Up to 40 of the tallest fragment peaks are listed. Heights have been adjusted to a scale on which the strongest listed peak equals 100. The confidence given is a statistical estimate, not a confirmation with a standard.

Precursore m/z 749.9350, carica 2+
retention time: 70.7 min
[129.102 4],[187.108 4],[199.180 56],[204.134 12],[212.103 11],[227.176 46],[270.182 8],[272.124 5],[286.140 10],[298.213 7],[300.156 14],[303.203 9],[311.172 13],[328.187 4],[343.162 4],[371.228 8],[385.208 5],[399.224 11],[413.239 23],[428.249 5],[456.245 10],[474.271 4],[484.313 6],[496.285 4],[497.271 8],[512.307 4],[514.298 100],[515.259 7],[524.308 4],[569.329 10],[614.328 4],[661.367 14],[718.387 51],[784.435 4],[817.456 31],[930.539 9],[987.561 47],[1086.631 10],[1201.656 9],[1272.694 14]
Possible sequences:
#1 LLADVGLVGFPNVGK (99%)
Modified residues: none | Theoretical neutral mass: 1497.8555 Da | Cleavages seen: 11 of 14 | Protein match: GTPase Obg (obgE, A0A857DEL4) | Residues: 157-171 | Measured neutral mass: 1497.855 Da
Annotation:
ion	m/z
y1-H2O	129.102
y2-NH3	187.108
a2	199.180
y2	204.134
int. PN	212.103
b2	227.176
int. VGL	270.182
int. DVG	272.124
int. ADV	286.140
b3	298.213
int. LAD	300.156
y3	303.203
int. PNV	311.172
int. ADVG	343.162
int. DVGL	385.208
int. LADV	399.224
b4	413.239
a5	484.313
y5-NH3	497.271
b5	512.307
y5	514.298
b6	569.329
y6	661.367
y7	718.387
y8	817.456
y9	930.539
y10	987.561
y11	1086.631
y12	1201.656
y13	1272.694

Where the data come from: The enzyme used for digestion was trypsin. Instrument: Orbitrap Exploris 480, HCD.